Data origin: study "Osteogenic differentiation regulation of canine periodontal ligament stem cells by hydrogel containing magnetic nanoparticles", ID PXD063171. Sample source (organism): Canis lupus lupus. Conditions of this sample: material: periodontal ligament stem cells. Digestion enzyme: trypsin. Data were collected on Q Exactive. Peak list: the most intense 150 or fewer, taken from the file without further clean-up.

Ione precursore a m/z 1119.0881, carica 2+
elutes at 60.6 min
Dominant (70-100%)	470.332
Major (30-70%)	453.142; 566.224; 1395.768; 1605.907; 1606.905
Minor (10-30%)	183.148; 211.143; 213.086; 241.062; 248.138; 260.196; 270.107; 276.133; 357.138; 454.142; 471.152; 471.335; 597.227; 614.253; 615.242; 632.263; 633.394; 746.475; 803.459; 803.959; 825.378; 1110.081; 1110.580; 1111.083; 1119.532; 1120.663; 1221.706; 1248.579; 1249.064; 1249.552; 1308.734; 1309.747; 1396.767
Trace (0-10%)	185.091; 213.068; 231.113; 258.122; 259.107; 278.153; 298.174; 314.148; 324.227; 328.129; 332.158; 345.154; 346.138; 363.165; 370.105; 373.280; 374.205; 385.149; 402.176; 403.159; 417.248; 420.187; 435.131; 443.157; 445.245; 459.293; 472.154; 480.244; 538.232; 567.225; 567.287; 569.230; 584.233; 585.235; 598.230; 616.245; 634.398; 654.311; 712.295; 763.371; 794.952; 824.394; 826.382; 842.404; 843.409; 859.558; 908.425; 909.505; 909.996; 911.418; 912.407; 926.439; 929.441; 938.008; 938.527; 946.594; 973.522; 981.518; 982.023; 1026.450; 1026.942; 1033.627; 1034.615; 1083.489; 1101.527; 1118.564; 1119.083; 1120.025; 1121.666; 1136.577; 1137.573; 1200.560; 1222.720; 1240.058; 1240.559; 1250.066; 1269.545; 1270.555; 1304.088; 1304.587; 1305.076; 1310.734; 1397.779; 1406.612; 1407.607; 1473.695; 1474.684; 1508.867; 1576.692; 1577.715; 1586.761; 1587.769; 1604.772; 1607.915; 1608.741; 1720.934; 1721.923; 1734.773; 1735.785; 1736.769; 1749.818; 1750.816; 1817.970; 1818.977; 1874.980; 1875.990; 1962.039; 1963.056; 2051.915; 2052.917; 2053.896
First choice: QFSGPDPLSSTSSSLLYPLIK 0.99
Formula: C102H161N23O33
Bond coverage: 17 of 20
Source protein: Bone morphogenetic protein receptor type-2 (BMPR2, A0A8C0RP89)
Matched peaks: 260.196 y2, 373.280 y3, 470.332 y4, 633.394 y5, 746.475 y6, 859.558 y7, 946.594 y8, 1033.627 y9, 1221.706 y11, 1308.734 y12, 1395.768 y13, 1508.867 y14, 1605.907 y15, 803.459 y15(2+), 1720.934 y16, 1817.970 y17, 909.505 y17(2+), 938.008 y18(2+), 1962.039 y19, 981.518 y19(2+), 276.133 b2, 363.165 b3, 420.187 b4, 632.263 b6, 842.404 b8, 929.441 b9, 1604.772 b16, 794.952 y15-NH3(2+), 258.122 b2-H2O, 259.107 b2-NH3, 345.154 b3-H2O, 346.138 b3-NH3, 402.176 b4-H2O, 403.159 b4-NH3, 614.253 b6-H2O, 615.242 b6-NH3, 712.295 b7-NH3, 824.394 b8-H2O, 825.378 b8-NH3, 911.418 b9-H2O, 912.407 b9-NH3, 1473.695 b15-H2O, 1586.761 b16-H2O, 1749.818 b17-H2O, 248.138 a2, 1110.081 p-H2O(2+), 1110.580 p-NH3(2+), 1119.083 p(2+), 183.148 internal PL-CO, 185.091 internal PD-CO, 211.143 internal PL, 213.086 internal PD, 270.107 internal GPD, 298.174 internal PLS, 324.227 internal PLI, 357.138 internal SGPD, 374.205 internal LYP, 471.335 y4 isotope, 616.245 b6-NH3 isotope, 634.398 y5 isotope, 803.959 y15(2+) isotope, 826.382 b8-NH3 isotope, 843.409 b8 isotope, 982.023 y19(2+) isotope, 1111.083 p-NH3(2+) isotope, 1222.720 y11 isotope, 1309.747 y12 isotope, 1396.767 y13 isotope, 1397.779 y13 2nd isotope, 1587.769 b16-H2O isotope, 1606.905 y15 isotope, 1607.915 y15 2nd isotope, 1721.923 y16 isotope, 1750.816 b17-H2O isotope, 1818.977 y17 isotope, 1963.056 y19 isotope